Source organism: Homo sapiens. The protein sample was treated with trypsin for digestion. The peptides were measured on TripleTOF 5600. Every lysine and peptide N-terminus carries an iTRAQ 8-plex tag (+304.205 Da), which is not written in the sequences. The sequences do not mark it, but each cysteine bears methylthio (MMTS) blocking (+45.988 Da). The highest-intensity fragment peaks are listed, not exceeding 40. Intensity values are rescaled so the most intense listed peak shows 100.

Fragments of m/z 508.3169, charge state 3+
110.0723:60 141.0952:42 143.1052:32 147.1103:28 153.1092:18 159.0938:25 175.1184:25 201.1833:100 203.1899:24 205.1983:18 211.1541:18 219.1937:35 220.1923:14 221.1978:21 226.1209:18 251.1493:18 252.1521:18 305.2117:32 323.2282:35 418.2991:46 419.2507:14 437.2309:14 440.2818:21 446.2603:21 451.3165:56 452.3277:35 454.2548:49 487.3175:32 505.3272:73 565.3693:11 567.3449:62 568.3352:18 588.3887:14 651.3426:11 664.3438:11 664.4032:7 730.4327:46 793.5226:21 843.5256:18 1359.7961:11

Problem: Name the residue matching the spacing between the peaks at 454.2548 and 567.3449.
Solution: The two peaks differ by 113.0901; this matches leucine or isoleucine (L/I), residue mass 113.0841.

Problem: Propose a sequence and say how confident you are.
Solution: ISPQLLLAAHR [99%]

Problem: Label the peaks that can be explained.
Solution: 505.3272 b2 | 567.3449 y5 | 110.0723 Imm-H | 454.2548 y4 | 730.4327 b4 | 418.2991 b1 | 305.2117 tag ion | 487.3175 b2-H2O | 175.1184 y1 | 843.5256 b5 | 437.2309 y4-NH3 | 565.3693 int. PQLLL